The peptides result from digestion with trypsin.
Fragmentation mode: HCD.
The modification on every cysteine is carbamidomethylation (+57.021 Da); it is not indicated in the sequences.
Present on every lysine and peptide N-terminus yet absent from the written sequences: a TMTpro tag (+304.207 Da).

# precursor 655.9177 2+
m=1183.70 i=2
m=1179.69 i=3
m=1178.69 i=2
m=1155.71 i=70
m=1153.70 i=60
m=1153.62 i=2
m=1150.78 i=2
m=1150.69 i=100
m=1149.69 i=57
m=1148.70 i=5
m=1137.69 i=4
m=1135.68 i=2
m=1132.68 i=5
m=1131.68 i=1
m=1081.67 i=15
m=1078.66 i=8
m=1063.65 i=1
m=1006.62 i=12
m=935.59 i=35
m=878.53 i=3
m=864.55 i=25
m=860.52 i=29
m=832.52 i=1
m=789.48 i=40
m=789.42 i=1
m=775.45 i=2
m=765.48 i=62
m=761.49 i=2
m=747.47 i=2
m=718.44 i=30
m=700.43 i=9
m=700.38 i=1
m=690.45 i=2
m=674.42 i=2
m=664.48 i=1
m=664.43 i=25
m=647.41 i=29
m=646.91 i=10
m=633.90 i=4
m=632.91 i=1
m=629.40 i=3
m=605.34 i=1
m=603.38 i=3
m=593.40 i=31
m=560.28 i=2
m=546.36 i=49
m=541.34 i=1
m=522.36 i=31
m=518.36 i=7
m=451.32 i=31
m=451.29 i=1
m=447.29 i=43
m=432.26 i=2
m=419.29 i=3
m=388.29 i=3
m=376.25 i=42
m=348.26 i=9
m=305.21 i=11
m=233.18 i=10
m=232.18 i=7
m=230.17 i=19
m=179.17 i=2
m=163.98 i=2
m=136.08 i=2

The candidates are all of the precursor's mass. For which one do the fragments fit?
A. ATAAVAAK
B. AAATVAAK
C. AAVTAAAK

AAVTAAAK, labeled C. Match counts for b and y ions: 8 for A, 10 for B and 14 for C.

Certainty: almost certain, 99%
Ions assigned: y5 (765.48), b3 (546.36), b2 (447.29), b1 (376.25), b6 (789.48), y7 (935.59), y3 (593.40), y2 (522.36), y1 (451.32), b5 (718.44), b4 (647.41), b7 (860.52), y4 (664.43), y6 (864.55), cleaved tag (305.21), precursor-H2O++ (646.91), b5-H2O (700.43), a1 (348.26), a3 (518.36), a2 (419.29), b4-H2O (629.40), a6 (761.49), a5 (690.45), y5-H2O (747.47), a7 (832.52)